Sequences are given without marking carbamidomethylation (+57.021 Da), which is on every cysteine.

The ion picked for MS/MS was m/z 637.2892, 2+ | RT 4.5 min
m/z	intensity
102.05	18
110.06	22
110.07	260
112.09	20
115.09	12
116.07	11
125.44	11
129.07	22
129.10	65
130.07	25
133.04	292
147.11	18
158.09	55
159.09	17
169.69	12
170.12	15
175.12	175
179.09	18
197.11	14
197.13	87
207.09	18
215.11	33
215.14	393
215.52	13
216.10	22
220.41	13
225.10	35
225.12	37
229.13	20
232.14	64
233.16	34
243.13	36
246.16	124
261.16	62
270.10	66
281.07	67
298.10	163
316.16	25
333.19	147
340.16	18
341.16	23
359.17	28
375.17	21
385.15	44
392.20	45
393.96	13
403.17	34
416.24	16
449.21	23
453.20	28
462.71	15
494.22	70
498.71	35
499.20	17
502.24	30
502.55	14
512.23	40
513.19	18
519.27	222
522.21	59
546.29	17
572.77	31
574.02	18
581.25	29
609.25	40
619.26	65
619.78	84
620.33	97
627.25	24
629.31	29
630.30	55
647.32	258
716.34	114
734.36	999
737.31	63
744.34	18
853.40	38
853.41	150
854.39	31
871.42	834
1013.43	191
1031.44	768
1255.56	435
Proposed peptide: EICHSQWTGR (firm, 99%)
Modifications: only the fixed ones; Elemental formula: C53H80N18O17S; Theoretical neutral mass: 1272.5670 Da; Matched intensity: 76%; Cleavages seen: 9 of 9; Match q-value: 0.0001; Precursor neutral mass: 1272.564 Da; Residues whose order the peaks leave open: none
Fragment matches:
m/z 102.05: a1
m/z 110.07: imm. H
m/z 112.09: imm. R-NH3
m/z 133.04: imm. C(cam)
m/z 158.09: y1-NH3
m/z 159.09: imm. W
m/z 175.12: y1
m/z 207.09: internal-HS-H2O
m/z 215.11: y2-NH3
m/z 215.14: a2
m/z 216.10: internal-SQ
m/z 225.10: internal-HS
m/z 225.12: b2-H2O
m/z 232.14: y2
m/z 243.13: b2
m/z 270.10: internal-CH-CO
m/z 298.10: internal-CH
m/z 316.16: y3-NH3
m/z 333.19: y3
m/z 359.17: y6-NH3++
m/z 375.17: a3
m/z 385.15: b3-H2O
m/z 403.17: b3
m/z 502.24: y4-NH3
m/z 513.19: internal-CHSQ
m/z 519.27: y4
m/z 522.21: b4-H2O
m/z 572.77: y9++
m/z 609.25: b5-H2O
m/z 627.25: b5
m/z 629.31: y5-H2O
m/z 630.30: y5-NH3
m/z 647.32: y5
m/z 716.34: y6-H2O
m/z 734.36: y6
m/z 737.31: b6-H2O
m/z 853.41: y7-H2O
m/z 854.39: y7-NH3
m/z 871.42: y7
m/z 1013.43: y8-H2O
m/z 1031.44: y8

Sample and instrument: Digestion: trypsin. Instrument for these spectra: Orbitrap Fusion Lumos.